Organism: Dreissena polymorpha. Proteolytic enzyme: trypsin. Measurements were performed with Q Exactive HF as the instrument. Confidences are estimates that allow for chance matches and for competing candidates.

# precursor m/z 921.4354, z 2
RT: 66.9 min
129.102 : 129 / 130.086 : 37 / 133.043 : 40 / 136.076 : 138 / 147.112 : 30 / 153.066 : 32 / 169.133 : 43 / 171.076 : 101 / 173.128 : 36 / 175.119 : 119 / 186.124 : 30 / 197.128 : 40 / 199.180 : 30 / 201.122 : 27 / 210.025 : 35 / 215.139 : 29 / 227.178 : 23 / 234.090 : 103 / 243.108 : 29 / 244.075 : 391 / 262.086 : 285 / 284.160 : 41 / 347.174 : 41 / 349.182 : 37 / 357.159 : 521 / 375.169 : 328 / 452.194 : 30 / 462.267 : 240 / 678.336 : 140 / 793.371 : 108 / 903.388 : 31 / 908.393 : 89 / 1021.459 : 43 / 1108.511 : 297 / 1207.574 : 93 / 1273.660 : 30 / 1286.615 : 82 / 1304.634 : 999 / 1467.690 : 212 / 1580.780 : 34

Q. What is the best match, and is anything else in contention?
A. C(+57.02)TIYPVSLDDTDISSR
Posterior probability: 99%

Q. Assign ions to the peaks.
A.
175.119  y1
349.182  y3
462.267  y4
678.336  y6
793.371  y7
908.393  y8
1108.511  y10
1207.574  y11
1304.634  y12
1467.690  y13
1580.780  y14
262.086  b2
375.169  b3
1286.615  y12-H2O
244.075  b2-H2O
357.159  b3-H2O
133.043  a1
234.090  a2
347.174  a3
169.133  internal PV-CO
173.128  internal SL-CO
197.128  internal PV
201.122  internal SL
215.139  internal TI
284.160  internal PVS
136.076  Imm-Y

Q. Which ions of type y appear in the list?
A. y1, y3, y4, y6, y7, y8, y10, y11, y12, y13 and y14.

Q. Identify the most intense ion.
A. The ion observed at m/z 1304.634 is y12. It represents the last 12 residues (PVSLDDTDISSR), charge 1+.

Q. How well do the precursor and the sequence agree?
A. Referenced to the computed m/z of 921.4329, the error is +2.7 ppm.